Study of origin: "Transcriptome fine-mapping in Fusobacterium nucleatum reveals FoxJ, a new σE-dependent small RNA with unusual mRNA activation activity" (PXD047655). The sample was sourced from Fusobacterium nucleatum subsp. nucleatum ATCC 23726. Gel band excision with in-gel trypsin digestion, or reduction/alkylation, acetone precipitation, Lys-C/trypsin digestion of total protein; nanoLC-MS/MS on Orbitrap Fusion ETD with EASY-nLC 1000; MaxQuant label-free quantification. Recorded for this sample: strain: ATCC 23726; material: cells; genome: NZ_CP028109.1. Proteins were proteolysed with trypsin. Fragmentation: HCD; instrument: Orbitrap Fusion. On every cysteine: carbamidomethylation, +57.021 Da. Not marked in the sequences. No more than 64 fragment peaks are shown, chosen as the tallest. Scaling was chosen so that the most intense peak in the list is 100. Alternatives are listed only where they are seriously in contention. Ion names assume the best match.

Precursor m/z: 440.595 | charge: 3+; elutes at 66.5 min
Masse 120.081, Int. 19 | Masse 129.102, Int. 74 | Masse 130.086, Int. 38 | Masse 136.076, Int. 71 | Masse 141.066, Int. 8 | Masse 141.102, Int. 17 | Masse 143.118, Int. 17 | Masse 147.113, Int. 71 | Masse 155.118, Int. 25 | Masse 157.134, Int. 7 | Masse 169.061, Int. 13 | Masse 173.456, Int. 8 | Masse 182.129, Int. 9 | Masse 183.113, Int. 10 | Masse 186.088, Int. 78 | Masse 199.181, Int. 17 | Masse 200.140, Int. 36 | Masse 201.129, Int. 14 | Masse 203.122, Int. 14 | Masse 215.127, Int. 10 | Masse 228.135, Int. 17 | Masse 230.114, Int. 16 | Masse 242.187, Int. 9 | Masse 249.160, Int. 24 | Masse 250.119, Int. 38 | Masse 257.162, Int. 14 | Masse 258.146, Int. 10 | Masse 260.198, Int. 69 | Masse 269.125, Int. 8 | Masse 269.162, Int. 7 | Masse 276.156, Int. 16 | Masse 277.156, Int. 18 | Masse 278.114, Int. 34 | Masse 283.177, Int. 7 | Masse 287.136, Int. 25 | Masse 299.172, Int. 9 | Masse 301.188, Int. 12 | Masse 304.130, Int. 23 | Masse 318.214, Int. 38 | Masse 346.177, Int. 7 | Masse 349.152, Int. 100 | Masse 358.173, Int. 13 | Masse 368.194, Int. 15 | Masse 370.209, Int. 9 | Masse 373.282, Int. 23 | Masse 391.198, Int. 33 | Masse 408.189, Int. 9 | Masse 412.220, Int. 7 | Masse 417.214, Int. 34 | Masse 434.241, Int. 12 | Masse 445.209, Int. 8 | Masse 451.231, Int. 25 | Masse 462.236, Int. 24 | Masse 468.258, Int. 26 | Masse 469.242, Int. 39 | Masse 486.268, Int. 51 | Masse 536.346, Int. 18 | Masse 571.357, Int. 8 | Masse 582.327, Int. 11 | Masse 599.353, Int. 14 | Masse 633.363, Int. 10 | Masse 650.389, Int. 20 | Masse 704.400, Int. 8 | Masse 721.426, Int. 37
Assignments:
mz,ion
147.113,y1 +K
260.198,y2 +I
373.282,y3 +I
536.346,y4 +Y
650.389,y5 +N
721.426,y6 +A
200.140,b2 +KA
301.188,b3 +T
215.127,b4++ +Q
486.268,b5 +G
599.353,b6 +L
129.102,y1-H2O
130.086,y1-NH3
242.187,y2-H2O
633.363,y5-NH3
704.400,y6-NH3
182.129,b2-H2O
183.113,b2-NH3
283.177,b3-H2O
412.220,b4-NH3
468.258,b5-H2O
469.242,b5-NH3
582.327,b6-NH3
571.357,a6
269.125,internal TQG-H2O
287.136,internal TQG
299.172,internal QGL
349.152,internal ANY
358.173,internal ATQG
370.209,internal QGLA
391.198,internal NYI
462.236,internal LANY
136.076,imm Y
Possible sequences:
1) KATQGLANYIIK: 99%
Calculated monoisotopic mass: 1318.7609 Da
Backbone bonds with an ion: 10 of 11
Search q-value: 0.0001
Source protein: Phosphoglucomutase/phosphomannomutase, alpha/beta/alpha domain II (pgm, D5RAG9)
Protein positions: 84-95
Organism: Fusobacterium nucleatum
Observed mass: 1318.763 Da
Stretches of unproven order: K1-A2